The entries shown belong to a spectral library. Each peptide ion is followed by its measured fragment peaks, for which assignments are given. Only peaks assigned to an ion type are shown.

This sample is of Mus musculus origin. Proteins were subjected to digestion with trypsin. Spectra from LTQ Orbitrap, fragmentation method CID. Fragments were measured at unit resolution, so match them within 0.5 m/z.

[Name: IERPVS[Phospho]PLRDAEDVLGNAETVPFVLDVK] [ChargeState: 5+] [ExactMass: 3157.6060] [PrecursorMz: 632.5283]
m/e | int | annotation
----- | ----- | -----
409.22 | 40 | y7++
742.68 | 35 | y14-H2O++ or b20-H2O+++
744.36 | 8 | b6-H2O
748.55 | 51 | b20+++
775.46 | 23 | b21-H2O+++
779.91 | 21 | b13++
781.53 | 22 | b21+++
817.28 | 100 | y7
818.39 | 23 | y7 13C
829.63 | 35 | b14++
Probability: 0.95

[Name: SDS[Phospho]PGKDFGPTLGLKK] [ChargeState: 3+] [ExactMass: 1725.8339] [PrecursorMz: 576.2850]
m/e | int | annotation
----- | ----- | -----
370.02 | 5 | b3
378.95 | 4 | y7++
445.42 | 4 | y4
453.42 | 8 | y13+++
476.45 | 20 | y14-H3PO4+++
480.95 | 37 | y9++
509.03 | 12 | y14+++
543.79 | 100 | prec-H3PO4+++
558.26 | 8 | y5
559.23 | 2 | y5 13C
659.39 | 2 | y6
669.36 | 3 | b7-H3PO4
679.60 | 25 | y13++
756.30 | 4 | y7
757.33 | 1 | y7 13C
762.91 | 2 | y14++
767.23 | 8 | b7
Probability: 0.90
Runners-up: S[Phospho]DSPGKDFGPTLGLKK 0.05